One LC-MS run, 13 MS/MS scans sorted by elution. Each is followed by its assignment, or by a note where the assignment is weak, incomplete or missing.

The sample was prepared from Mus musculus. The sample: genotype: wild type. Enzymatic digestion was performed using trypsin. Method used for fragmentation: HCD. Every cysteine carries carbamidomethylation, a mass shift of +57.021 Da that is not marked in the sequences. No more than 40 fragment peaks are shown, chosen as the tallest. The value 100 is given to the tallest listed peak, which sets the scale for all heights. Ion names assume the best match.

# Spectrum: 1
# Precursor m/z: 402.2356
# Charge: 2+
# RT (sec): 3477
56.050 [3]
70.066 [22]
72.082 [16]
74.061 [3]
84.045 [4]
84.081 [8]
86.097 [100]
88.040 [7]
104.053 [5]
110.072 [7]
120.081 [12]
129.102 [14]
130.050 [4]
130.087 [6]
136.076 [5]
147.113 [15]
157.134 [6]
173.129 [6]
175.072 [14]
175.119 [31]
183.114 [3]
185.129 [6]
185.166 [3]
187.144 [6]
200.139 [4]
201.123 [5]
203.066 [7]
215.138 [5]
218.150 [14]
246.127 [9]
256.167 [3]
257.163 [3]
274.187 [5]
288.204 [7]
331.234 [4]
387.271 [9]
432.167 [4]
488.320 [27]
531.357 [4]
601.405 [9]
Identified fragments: 72.082 imm. V, 74.061 imm. T, 86.097 imm. L/I, 88.040 a(1), 173.129 SL-CO internal, 175.072 a(2), 175.119 y(1), 183.114 SL-H2O internal, 187.144 LT-CO internal, 201.123 SL internal, 203.066 b(2), 215.138 LT internal, 257.163 y(2)-NH3, 274.187 y(2), 387.271 y(3), 488.320 y(4), 601.405 y(5)
Proposed peptide: DSLTLVR
Posterior probability: 95%

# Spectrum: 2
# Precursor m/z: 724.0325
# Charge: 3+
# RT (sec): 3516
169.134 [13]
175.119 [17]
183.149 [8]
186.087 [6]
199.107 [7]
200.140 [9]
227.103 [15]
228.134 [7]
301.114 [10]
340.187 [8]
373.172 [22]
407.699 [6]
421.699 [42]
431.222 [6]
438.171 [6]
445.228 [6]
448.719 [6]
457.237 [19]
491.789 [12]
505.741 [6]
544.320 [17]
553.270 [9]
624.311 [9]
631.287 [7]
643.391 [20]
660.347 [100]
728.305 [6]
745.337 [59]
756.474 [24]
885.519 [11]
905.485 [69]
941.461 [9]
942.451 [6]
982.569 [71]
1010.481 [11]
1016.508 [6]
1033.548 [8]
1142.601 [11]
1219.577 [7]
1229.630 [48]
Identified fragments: 175.119 y(1), 199.107 PE-CO internal, 200.140 VQ-CO internal, 227.103 PE internal, 228.134 VQ internal, 301.114 GEN internal, 340.187 PEL internal, 373.172 b(7) 2+, 421.699 b(8) 2+, 438.171 HGEN internal, 445.228 b(4), 491.789 y(8) 2+, 505.741 b(10)-H2O 2+, 544.320 y(4), 643.391 y(5), 728.305 b(7)-NH3, 745.337 b(7), 756.474 y(6), 885.519 y(7), 941.461 b(9), 982.569 y(8), 1010.481 b(10)-H2O, 1142.601 y(9), 1229.630 y(10)
Proposed peptide: VAHHGENPVSCPELVQQLR
Posterior probability: 99%

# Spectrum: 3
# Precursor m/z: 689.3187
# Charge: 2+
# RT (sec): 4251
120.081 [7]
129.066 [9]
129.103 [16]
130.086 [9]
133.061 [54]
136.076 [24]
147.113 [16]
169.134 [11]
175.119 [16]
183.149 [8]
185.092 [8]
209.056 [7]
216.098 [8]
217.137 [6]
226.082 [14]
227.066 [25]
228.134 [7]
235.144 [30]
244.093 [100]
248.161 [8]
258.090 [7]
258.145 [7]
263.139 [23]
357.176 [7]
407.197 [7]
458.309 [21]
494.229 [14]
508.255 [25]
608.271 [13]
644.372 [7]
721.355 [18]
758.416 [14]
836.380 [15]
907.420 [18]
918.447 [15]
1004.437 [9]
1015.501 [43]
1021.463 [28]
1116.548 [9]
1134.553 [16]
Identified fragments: 129.103 y(1)-H2O, 130.086 y(1)-NH3, 147.113 y(1), 216.098 a(2), 226.082 b(2)-H2O, 227.066 b(2)-NH3, 228.134 LN internal, 244.093 b(2), 258.145 y(2)-H2O, 357.176 b(3), 407.197 y(3), 494.229 y(4), 608.271 y(5), 721.355 y(6), 836.380 y(7), 907.420 y(8), 1004.437 y(9)-NH3, 1021.463 y(9), 1116.548 y(10)-H2O, 1134.553 y(10)
Proposed peptide: DQLNADLNSMEK
Posterior probability: 99%

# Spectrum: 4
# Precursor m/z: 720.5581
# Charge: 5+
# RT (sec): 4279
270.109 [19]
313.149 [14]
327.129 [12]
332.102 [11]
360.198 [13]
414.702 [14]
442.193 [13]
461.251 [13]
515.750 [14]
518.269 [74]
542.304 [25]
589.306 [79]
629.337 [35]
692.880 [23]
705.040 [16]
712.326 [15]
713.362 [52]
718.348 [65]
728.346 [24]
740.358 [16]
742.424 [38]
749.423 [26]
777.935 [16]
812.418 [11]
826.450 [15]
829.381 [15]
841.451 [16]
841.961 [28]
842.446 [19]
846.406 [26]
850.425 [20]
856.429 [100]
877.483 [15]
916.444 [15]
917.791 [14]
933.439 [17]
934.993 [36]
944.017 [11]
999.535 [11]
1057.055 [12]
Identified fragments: no assignments
Proposed peptide: no confident match

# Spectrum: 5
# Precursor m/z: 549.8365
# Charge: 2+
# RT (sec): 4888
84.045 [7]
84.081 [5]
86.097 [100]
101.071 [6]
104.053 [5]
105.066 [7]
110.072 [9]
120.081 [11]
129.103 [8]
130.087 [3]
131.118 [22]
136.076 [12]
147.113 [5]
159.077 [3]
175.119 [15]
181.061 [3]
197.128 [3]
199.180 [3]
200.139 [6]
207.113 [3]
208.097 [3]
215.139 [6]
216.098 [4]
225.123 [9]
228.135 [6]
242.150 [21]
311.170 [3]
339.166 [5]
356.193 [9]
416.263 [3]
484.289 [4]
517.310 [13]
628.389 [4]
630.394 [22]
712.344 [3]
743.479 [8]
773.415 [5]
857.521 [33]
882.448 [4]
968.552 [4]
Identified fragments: 84.045 imm. Q-NH3, 86.097 imm. L/I, 101.071 imm. Q, 175.119 y(1), 197.128 LT-H2O internal, 200.139 NI-CO internal, 215.139 LT internal, 225.123 b(2)-NH3, 228.135 NI internal, 242.150 b(2), 339.166 b(3)-NH3, 356.193 b(3), 416.263 y(3), 484.289 y(8)-H2O 2+, 517.310 y(4), 630.394 y(5), 743.479 y(6), 857.521 y(7), 968.552 y(8)-NH3
Proposed peptide: LQNILTQLR
Posterior probability: 99%

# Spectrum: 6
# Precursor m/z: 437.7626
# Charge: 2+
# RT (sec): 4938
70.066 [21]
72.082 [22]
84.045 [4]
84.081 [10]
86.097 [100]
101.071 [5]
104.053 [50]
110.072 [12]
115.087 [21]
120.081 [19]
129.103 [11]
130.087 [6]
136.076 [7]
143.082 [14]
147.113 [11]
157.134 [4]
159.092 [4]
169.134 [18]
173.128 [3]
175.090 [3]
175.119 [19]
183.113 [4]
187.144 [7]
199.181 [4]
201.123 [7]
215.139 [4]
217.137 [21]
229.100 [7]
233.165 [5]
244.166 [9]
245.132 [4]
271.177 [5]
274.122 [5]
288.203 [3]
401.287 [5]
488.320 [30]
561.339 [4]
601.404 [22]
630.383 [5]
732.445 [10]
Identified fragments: 86.097 imm. L/I, 104.053 imm. M, 115.087 a(2), 143.082 b(2), 173.128 LS-CO internal, 175.119 y(1), 183.113 LS-H2O internal, 201.123 LS internal, 217.137 ML-CO internal, 245.132 ML internal, 271.177 y(2)-NH3, 274.122 b(3), 288.203 y(2), 401.287 y(3), 488.320 y(4), 601.404 y(5), 732.445 y(6)
Proposed peptide: AAMLSLLR
Posterior probability: 99%

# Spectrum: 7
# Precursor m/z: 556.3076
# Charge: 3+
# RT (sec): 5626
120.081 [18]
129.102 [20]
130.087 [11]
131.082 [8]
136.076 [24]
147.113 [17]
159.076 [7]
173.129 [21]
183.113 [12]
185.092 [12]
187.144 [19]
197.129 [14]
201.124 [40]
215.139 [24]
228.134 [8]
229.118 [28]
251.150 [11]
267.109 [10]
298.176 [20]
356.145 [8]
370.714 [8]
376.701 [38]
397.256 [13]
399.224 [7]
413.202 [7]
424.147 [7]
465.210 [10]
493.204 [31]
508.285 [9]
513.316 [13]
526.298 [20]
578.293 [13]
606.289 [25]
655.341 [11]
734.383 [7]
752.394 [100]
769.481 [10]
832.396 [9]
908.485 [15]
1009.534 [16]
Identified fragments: no assignments
Proposed peptide: no confident match

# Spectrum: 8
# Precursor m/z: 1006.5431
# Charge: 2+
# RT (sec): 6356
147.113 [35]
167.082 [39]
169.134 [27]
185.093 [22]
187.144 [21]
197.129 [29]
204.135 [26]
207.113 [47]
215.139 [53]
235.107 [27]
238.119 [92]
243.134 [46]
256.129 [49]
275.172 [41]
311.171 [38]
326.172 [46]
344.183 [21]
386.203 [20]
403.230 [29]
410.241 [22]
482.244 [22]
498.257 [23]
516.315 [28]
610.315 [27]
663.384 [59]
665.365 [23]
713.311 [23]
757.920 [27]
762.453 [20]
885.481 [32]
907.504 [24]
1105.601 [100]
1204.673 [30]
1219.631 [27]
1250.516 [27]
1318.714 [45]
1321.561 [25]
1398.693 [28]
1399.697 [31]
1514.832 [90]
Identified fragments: 147.113 y(1), 167.082 PS-H2O internal, 169.134 PV-CO internal, 185.093 PS internal, 197.129 PV internal, 204.135 y(2), 215.139 a(2), 238.119 PSA-H2O internal, 243.134 b(2), 256.129 PSA internal, 275.172 y(3), 311.171 PVN internal, 386.203 y(4)-NH3, 403.230 y(4), 410.241 PVNV internal, 498.257 b(5), 516.315 y(5), 663.384 y(6), 757.920 y(15) 2+, 762.453 y(7), 885.481 y(18) 2+, 1105.601 y(11), 1204.673 y(12), 1318.714 y(13), 1514.832 y(15)
Proposed peptide: LEPSAPVNVGNTAVFLQAGK
Posterior probability: 99%

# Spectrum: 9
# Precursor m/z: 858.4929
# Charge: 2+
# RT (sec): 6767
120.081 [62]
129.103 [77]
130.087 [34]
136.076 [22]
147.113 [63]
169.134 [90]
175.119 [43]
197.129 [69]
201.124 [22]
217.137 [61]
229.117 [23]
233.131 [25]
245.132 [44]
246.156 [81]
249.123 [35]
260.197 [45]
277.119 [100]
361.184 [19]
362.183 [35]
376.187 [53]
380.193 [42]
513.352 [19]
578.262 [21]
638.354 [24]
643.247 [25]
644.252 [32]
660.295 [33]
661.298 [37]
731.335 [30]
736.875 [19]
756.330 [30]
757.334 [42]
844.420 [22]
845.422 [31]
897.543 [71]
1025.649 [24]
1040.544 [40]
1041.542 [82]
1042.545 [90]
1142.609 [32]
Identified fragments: 120.081 imm. F, 129.103 y(1)-H2O, 130.087 y(1)-NH3, 147.113 y(1), 249.123 a(2), 260.197 y(2), 277.119 b(2), 376.187 b(3), 578.262 b(5), 638.354 PDLVNV internal, 897.543 y(8)
Proposed peptide: FEVMALKPDLVNVIK
Posterior probability: 99%

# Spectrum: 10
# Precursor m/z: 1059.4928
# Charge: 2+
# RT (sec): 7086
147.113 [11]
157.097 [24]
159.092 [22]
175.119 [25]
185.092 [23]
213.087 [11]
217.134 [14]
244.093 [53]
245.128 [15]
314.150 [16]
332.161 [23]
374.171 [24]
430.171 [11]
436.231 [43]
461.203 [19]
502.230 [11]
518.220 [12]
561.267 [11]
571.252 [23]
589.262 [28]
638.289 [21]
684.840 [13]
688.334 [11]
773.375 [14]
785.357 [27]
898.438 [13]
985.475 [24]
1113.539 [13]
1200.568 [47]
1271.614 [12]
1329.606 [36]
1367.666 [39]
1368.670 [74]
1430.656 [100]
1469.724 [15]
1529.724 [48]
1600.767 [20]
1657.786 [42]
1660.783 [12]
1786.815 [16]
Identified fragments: 157.097 a(2), 175.119 y(1), 185.092 b(2), 217.134 PF-CO internal, 245.128 PF internal, 314.150 b(3)-H2O, 332.161 b(3), 374.171 PFE internal, 436.231 y(3), 461.203 b(4), 502.230 PFEGA internal, 518.220 b(5), 561.267 a(6), 571.252 b(6)-H2O, 589.262 b(6), 638.289 y(5), 688.334 b(7), 785.357 y(6), 898.438 y(7), 985.475 y(8), 1113.539 y(9), 1200.568 y(10), 1329.606 y(11), 1430.656 y(12), 1529.724 y(13), 1600.767 y(14), 1657.786 y(15), 1786.815 y(16)
Proposed peptide: SPFEGAVTESQSLFSDNFR
Posterior probability: 99%

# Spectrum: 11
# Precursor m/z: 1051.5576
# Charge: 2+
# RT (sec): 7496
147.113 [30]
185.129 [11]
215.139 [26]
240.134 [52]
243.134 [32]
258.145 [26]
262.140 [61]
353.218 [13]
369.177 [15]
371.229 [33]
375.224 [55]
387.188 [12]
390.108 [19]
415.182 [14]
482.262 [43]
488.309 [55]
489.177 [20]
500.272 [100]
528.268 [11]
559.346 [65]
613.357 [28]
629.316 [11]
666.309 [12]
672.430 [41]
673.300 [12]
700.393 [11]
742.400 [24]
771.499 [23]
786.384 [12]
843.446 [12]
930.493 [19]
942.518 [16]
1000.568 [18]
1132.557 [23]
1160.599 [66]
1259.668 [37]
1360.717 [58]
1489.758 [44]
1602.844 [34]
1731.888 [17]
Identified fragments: 147.113 y(1), 185.129 LA internal, 215.139 a(2), 240.134 EK-H2O internal, 243.134 b(2), 258.145 EK internal, 262.140 y(2), 353.218 b(3)-H2O, 369.177 EKE-H2O internal, 371.229 b(3), 375.224 y(3), 387.188 EKE internal, 390.108 CND internal, 482.262 b(4)-H2O, 488.309 y(4), 489.177 VCND internal, 500.272 b(4), 559.346 y(5), 613.357 b(5), 666.309 b(11) 2+, 672.430 y(6), 742.400 b(6), 771.499 y(7), 843.446 b(7), 930.493 y(16) 2+, 942.518 b(8), 1000.568 y(9), 1160.599 y(10), 1259.668 y(11), 1360.717 y(12), 1489.758 y(13), 1602.844 y(14), 1731.888 y(15)
Proposed peptide: IEKELETVCNDVLALLDK
Posterior probability: 99%

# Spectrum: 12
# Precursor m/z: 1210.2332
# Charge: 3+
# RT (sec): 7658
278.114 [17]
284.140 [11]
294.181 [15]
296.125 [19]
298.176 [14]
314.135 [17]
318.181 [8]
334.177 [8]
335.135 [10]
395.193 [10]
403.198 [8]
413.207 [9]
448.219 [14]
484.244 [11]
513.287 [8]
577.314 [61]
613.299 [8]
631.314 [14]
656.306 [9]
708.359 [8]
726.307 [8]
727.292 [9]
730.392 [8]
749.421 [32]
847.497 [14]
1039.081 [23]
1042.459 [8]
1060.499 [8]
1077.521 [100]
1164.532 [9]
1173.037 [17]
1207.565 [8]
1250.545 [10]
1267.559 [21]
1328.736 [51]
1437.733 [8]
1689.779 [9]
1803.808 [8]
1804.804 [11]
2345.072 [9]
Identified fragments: no assignments
Proposed peptide: no confident match

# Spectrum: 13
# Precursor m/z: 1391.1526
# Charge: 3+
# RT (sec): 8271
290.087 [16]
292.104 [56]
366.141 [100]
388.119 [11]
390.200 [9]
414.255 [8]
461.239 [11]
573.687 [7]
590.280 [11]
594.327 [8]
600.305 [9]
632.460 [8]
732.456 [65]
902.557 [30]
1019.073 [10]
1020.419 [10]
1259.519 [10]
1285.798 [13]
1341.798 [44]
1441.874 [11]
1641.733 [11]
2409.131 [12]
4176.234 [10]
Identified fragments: no assignments
Proposed peptide: no peptide assigned